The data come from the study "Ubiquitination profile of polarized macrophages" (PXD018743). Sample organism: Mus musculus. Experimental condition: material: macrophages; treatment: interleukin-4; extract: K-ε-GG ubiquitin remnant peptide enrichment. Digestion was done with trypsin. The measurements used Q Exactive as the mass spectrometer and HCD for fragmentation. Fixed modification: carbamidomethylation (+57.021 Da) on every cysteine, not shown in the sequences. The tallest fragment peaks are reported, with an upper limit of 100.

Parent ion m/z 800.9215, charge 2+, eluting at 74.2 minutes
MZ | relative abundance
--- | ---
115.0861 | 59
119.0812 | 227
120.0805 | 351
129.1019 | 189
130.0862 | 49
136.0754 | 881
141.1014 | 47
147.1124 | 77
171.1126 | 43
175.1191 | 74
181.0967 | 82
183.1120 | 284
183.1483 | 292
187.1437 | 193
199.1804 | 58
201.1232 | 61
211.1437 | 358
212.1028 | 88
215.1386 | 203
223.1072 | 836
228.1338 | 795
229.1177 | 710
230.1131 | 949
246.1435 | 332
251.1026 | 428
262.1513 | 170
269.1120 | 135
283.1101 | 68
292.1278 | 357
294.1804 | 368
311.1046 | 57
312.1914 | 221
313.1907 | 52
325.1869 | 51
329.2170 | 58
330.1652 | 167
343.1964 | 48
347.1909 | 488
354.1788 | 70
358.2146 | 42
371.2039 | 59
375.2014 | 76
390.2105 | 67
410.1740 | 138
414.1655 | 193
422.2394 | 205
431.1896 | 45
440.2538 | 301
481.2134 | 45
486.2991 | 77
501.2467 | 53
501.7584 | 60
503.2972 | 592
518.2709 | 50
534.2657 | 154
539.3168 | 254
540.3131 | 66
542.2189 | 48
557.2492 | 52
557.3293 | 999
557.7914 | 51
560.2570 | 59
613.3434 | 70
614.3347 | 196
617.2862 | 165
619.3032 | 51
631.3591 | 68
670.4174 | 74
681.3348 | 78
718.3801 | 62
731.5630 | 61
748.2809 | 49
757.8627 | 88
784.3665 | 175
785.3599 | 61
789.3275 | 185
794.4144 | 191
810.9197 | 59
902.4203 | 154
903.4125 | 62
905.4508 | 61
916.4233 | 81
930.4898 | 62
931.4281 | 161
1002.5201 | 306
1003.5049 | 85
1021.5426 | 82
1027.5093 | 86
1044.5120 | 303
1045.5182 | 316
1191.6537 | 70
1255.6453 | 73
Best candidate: SYYQK[GG]FLPLTQV [high, 99%]
PTMs: a diglycine remnant of ubiquitin on K5
Formula: C76H113N17O21
Calculated mass: 1599.8297 Da
Intensity explained: 53%
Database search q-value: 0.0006
Precursor neutral mass: 1599.828 Da
Ions assigned:
- y5+, 557.3293
- imm(Y), 136.0754
- a2+, 223.1072
- y2-H2O+, 228.1338
- y2-NH3+, 229.1177
- int(K[GG]FL), 503.2972
- y3+, 347.1909
- b2+, 251.1026
- int(PLT-H2O), 294.1804
- imm(F), 120.0805
- y2+, 246.1435
- b7+ isotope, 1045.5182
- b7+, 1044.5120
- y5-H2O+, 539.3168
- int(PLT), 312.1914
- b3+, 414.1655
- b5+, 784.3665
- y3-NH3+, 330.1652
- b6+, 931.4281
- int(YQK[GG]), 534.2657
- int(YQK[GG]F), 681.3348
- y6+, 670.4174
- int(QK[GG]FL), 631.3591
- int(LTQ-H2O), 325.1869
- int(QK[GG]F), 518.2709
- b4+, 542.2189
- int(LTQ), 343.1964
- int(FLP), 358.2146